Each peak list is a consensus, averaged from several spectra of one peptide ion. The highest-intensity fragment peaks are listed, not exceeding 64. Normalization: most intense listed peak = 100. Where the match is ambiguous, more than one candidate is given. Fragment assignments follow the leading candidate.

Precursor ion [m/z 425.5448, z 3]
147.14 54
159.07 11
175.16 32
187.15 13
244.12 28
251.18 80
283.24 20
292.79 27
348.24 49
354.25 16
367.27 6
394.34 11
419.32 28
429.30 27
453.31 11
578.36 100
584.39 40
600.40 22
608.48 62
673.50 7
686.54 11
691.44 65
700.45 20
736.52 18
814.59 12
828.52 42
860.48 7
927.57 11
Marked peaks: 147.14 [y_1 +K], 578.36 [y_5], 691.44 [y_6 +I], 927.57 [y_8 +VH], 348.24 [b_3 +PSY], 584.39 [b_5 +VH], 292.79 [b_5²⁺], 187.15 [y_2-NH3], 673.50 [y_6-H2O], 419.32 [a_4], 429.30 [b_4-H2O or y_4-H2O], 828.52 [y_7 or b_7]
What it could be:
- PSYVHIMENGK | 99%
Mods: none; Explained intensity: 56%; Bonds covered: 4 of 10

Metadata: Organism of origin: Zea mays. Precursor fragmentation: HCD. Fragment masses are of low resolution, good to about 0.5 m/z.